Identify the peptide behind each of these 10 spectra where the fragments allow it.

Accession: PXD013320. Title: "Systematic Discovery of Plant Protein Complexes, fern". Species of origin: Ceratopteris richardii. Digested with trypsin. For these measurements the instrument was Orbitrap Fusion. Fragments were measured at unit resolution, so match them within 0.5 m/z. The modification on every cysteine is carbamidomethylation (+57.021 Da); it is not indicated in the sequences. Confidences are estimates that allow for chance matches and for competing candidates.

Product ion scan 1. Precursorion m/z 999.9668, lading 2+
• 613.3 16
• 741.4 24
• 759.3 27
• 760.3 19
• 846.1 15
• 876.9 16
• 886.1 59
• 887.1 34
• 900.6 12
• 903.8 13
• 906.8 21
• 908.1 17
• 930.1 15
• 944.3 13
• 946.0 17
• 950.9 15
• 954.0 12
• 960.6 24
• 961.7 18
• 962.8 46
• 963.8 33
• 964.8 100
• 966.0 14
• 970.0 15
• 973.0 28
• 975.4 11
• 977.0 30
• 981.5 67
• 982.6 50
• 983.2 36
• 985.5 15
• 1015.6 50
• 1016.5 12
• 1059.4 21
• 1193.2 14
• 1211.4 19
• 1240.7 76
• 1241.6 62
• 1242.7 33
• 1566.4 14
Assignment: DISEGEQPGADPQEISAQK - good, 90%
Molecular formula: C82H131N23O35; Protein match: Uncharacterized protein (KP509_34G055000, A0A8T2QK62); Location: 5277-5295
Interpreted peaks: 613.3 [b6-18], 741.4 [b7-18], 759.3 [b7], 886.1 [y17^2+], 900.6 [y8], 1015.6 [y9], 1016.5 [y9 isotope], 1240.7 [y12], 1241.6 [y12 isotope]

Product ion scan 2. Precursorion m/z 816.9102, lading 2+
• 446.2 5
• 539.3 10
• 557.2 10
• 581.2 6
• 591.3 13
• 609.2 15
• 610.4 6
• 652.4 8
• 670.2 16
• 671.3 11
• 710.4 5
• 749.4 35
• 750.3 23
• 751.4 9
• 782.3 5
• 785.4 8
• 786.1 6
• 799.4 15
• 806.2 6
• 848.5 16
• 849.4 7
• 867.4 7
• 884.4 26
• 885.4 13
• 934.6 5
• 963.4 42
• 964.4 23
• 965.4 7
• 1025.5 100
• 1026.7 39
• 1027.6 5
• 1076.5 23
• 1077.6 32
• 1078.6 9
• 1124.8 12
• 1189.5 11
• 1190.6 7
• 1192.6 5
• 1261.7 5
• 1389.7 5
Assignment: GTDVALIDVPDENFK - good, 90%
Molecular formula: C72H113N17O26; Protein match: Flavodoxin-like domain-containing protein (KP509_36G044100, A0A8T2QC15); Location: 132-146
Interpreted peaks: 539.3 [b6-18], 557.2 [b6], 652.4 [y5 or b7-18], 670.2 [b7], 749.4 [y6], 785.4 [b8], 848.5 [y7], 849.4 [y7 isotope], 867.4 [b9-17], 884.4 [b9], 885.4 [b9 isotope], 963.4 [y8], 964.4 [y8 isotope], 1076.5 [y9], 1189.5 [y10], 1190.6 [y10 isotope]

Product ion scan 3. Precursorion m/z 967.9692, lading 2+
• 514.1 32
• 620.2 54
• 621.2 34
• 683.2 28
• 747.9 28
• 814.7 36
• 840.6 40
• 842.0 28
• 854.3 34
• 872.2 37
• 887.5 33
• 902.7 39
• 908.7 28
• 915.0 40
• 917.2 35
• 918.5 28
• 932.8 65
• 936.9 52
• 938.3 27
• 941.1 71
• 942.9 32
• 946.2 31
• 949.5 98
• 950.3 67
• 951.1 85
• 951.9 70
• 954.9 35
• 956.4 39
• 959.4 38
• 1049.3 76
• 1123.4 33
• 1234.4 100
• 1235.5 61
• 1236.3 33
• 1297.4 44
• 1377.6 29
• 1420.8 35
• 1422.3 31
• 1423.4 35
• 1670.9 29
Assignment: GSLEQSVNASQTISEADAK - tentative, 60%
Interpreted peaks: 620.2 [y6], 683.2 [b7-18], 1049.3 [y10], 1234.4 [y12], 1235.5 [y12 isotope], 1420.8 [y14]

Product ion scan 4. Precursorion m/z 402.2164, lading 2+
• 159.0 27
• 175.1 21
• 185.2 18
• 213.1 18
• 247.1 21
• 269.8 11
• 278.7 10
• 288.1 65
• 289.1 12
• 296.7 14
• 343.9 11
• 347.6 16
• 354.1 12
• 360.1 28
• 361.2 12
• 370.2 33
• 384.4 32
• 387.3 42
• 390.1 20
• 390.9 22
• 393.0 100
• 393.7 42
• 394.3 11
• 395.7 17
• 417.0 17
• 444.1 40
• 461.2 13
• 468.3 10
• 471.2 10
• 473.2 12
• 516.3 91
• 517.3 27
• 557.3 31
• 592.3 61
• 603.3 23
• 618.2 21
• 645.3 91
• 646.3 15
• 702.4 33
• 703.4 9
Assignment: TGEEVLR - firm, 99%
Molecular formula: C33H58N10O13; Protein match: Desiccation-related protein PCC13-62 (KP509_19G026400, A0A8T2SIP3); Location: 282-288
Interpreted peaks: 159.0 [b2], 175.1 [y1], 288.1 [b3 or y2], 387.3 [y3], 393.0 [precursor-18^2+], 417.0 [b4], 516.3 [y4], 517.3 [y4 isotope], 645.3 [y5], 646.3 [y5 isotope], 702.4 [y6], 703.4 [y6 isotope]

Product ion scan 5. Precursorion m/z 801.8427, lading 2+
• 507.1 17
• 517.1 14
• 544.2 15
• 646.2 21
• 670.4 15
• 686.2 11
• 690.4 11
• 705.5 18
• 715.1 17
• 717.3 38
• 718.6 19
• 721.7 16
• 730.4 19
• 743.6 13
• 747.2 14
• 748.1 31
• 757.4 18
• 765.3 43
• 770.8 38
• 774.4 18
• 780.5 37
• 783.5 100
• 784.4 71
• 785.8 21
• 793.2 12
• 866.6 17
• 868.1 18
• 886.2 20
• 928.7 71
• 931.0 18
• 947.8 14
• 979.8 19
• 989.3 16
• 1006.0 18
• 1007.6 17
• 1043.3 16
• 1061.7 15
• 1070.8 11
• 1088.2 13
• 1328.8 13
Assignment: (-17.03)-QENADDTEAELQEK - good, 90%
Molecular formula: C64H99N17O31; Protein match: Uncharacterized protein (KP509_34G055000, A0A8T2QK62)
Interpreted peaks: 517.1 [y4], 646.2 [y5], 717.3 [y6], 757.4 [b7], 886.2 [b8]

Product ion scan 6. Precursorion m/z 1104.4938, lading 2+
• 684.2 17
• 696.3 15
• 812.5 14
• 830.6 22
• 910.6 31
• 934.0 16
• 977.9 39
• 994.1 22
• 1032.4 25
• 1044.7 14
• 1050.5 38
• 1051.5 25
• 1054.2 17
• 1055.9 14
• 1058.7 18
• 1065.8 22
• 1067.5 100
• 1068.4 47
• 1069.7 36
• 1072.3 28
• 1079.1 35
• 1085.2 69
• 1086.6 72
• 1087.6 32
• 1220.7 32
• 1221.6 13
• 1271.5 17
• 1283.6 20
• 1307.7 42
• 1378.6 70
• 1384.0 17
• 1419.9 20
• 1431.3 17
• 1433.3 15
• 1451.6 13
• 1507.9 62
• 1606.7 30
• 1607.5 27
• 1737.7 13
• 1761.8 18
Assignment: TGENAEVEASTSGSEESIDPAK - good, 90%
Molecular formula: C88H142N24O42; Protein match: HECT-type E3 ubiquitin transferase (KP509_29G011900, A0A8T2R5R0); Location: 3110-3131
Interpreted peaks: 684.2 [b7-17], 812.5 [b8-18], 830.6 [b8], 1032.4 [y10], 1054.2 [y21^2+], 1220.7 [y12], 1221.6 [y12 isotope], 1307.7 [y13], 1378.6 [y14], 1507.9 [y15], 1606.7 [y16], 1607.5 [y16 isotope], 1761.8 [b18-17]

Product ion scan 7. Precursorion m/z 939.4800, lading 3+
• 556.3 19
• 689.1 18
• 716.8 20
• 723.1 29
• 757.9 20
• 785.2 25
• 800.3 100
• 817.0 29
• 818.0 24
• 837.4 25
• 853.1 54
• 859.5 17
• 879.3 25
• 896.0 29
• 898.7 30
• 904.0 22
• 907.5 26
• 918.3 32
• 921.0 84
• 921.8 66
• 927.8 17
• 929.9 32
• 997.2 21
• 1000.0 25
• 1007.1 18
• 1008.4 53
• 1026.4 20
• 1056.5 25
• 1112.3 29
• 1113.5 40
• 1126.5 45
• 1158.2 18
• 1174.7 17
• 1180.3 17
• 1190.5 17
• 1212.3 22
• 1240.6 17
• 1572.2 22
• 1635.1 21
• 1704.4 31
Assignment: DAQLAELEGHQASLLGAPSQPPGLAAM(+15.99)K - tentative, 60%
Interpreted peaks: 723.1 [b7-18 or b14-18^2+], 800.3 [y8], 853.1 [b17^2+], 997.2 [y10-18], 1000.0 [b20-18^2+], 1112.3 [y11], 1240.6 [y13]

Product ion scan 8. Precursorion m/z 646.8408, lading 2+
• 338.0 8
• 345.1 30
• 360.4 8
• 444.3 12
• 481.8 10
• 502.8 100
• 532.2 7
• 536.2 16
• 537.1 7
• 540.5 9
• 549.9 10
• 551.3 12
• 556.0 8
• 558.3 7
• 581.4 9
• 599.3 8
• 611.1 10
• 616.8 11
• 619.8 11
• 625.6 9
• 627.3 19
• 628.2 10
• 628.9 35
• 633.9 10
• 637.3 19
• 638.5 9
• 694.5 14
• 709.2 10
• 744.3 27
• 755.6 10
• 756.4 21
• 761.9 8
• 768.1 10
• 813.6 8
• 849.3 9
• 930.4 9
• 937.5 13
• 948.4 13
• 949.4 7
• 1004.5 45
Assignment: ELLDQYSVPTK - good, 90%
Molecular formula: C58H93N13O20
Interpreted peaks: 345.1 [y3], 444.3 [y4], 581.4 [b5-18], 599.3 [b5], 694.5 [y6], 744.3 [b6-18], 849.3 [b7], 930.4 [b8-18], 937.5 [y8], 948.4 [b8], 949.4 [b8 isotope]

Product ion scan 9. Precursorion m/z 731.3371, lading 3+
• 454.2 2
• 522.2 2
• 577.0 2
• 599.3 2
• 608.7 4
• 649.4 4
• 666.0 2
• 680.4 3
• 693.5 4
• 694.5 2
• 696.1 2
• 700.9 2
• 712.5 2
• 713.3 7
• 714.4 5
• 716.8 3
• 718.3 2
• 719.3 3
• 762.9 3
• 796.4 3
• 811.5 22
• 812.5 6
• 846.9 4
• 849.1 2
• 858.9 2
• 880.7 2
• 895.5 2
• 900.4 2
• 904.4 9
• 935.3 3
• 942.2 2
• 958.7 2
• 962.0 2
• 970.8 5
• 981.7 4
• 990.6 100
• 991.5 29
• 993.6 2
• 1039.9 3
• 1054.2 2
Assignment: IVGDDAPGETWHM(+15.99)VFSTEGK - good, 90%
Molecular formula: C96H142N24O33S; Protein match: Ferredoxin--NADP reductase, chloroplastic (KP509_04G111900, A0A8T2V472); Location: 112-131
Interpreted peaks: 713.3 [b13^2+], 811.5 [y14^2+], 846.9 [y15^2+], 904.4 [y16^2+], 962.0 [y17^2+], 990.6 [y18^2+], 1039.9 [y19^2+]

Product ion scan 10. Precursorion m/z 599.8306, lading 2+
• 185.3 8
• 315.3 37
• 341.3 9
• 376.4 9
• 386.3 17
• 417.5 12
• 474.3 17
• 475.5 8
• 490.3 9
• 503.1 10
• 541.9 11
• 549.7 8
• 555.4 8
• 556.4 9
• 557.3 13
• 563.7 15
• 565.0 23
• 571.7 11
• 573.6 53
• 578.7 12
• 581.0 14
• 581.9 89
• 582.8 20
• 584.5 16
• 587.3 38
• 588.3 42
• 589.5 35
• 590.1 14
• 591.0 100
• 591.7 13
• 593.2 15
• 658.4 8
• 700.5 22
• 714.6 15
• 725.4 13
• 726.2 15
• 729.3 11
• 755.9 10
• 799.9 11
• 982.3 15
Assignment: IVQEAALGNQR - firm, 99%
Molecular formula: C50H87N17O17; Protein match: Nicastrin (KP509_19G068000, A0A8T2SPV2); Location: 173-183
Interpreted peaks: 185.3 [a2], 341.3 [b3], 474.3 [y4], 587.3 [y5], 591.0 [precursor-18^2+], 658.4 [y6], 725.4 [b7], 729.3 [y7]